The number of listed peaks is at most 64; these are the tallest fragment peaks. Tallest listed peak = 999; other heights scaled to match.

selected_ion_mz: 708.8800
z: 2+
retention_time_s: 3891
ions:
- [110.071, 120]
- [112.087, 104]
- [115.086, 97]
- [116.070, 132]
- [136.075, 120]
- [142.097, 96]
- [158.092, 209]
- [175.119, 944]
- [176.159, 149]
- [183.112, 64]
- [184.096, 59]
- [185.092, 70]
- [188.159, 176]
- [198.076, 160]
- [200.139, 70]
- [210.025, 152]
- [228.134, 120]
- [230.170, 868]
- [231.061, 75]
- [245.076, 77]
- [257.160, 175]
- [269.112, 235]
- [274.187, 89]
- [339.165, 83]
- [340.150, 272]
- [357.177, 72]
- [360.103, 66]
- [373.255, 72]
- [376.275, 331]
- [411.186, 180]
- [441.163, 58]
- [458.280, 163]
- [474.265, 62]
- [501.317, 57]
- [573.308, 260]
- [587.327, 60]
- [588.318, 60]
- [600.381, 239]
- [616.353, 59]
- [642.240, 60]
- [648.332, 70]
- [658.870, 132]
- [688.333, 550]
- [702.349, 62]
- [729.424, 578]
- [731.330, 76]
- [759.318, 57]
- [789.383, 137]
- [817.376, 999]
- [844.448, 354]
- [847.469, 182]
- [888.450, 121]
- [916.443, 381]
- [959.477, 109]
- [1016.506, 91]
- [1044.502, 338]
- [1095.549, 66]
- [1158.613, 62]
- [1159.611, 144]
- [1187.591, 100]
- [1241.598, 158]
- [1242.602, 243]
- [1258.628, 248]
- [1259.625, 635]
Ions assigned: 175.119 -> y1 +R, 274.187 -> y2 +V, 373.255 -> y3 +V, 501.317 -> y4 +Q, 600.381 -> y5 +V, 729.424 -> y6 +E, 844.448 -> y7 +D, 959.477 -> y8 +D, 458.280 -> b1 +(tmt)-K(succ), 573.308 -> b2 +D, 688.333 -> b3 +D, 817.376 -> b4 +E, 916.443 -> b5 +V, 1044.502 -> b6 +Q, 158.092 -> y1-NH3, 257.160 -> y2-NH3, 789.383 -> a4, 888.450 -> a5, 1016.506 -> a6, 200.139 -> int. VQ-CO, 228.134 -> int. VQ, 231.061 -> int. DD, 245.076 -> int. DE, 339.165 -> int. EVQ-H2O, 357.177 -> int. EVQ, 360.103 -> int. DDE, 112.087 -> Imm-R-NH3, 230.170 -> tag ion
Matches:
1. (tmt)-K(succ)DDEVQVVR (90%)
Modifications: a TMT 6/10/11-plex tag on the N-terminus and succinylation on K1; Molecular formula: C57[13C]4H102N15[15N]O22; Calculated monoisotopic mass: 1415.7459 Da; Precursor error: -0.3 ppm; Share of listed intensity explained: 60%; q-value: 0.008; Residues whose order the peaks leave open: none

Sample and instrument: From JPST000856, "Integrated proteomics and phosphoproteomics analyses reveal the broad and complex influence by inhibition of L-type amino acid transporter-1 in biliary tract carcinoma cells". The sample is from Homo sapiens. Sample details: strain: KKU-213; material: biliary tract cancer cells; extract: whole proteome. Proteins were subjected to digestion with trypsin. The experiment used Q Exactive as its mass spectrometer.